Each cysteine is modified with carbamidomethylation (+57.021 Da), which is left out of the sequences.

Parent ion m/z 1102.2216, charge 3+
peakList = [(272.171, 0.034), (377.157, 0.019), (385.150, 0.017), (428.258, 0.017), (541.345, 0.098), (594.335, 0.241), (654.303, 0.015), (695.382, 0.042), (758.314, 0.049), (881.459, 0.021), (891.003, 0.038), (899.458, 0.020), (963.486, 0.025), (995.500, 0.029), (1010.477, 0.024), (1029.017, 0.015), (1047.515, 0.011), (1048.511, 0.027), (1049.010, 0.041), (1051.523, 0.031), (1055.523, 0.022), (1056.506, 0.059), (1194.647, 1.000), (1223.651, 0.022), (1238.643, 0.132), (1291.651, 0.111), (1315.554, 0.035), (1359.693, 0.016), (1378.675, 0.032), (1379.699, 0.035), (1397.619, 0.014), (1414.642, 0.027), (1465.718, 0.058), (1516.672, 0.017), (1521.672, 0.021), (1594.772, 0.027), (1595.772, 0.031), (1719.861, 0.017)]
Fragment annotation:
y5	594.335
y11	1291.651
y13	1465.718
y6	695.382
y2	272.171
y12	1378.675
y14 iso1	1595.772
y8	995.500
y14	1594.772
y7	881.459
Shortlist:
- RDKVVALAEGREWSLESSPAQNWTPPQPR 90%
Molecular formula: C145H226N44O45; Theoretical neutral mass: 3303.6749 Da; Explained intensity: 25%; Bonds covered: 9 of 28; Source protein: ADP-ribosylation factor GTPase-activating protein 1 (ARFGAP1, Q8N6T3); Location: 112-140; Protein's organism: Homo sapiens; Residues whose order the peaks leave open: R1-L15, P19-Q21, P25-Q27, P28-R29

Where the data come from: Organism: Homo sapiens. The sample: run type: fraction series; strain: MHCC97H; material: cells; health: hepatocellular carcinoma; method: Q Exactive, data-dependent LC-MS/MS; fraction: fraction 7. Method used for fragmentation: HCD.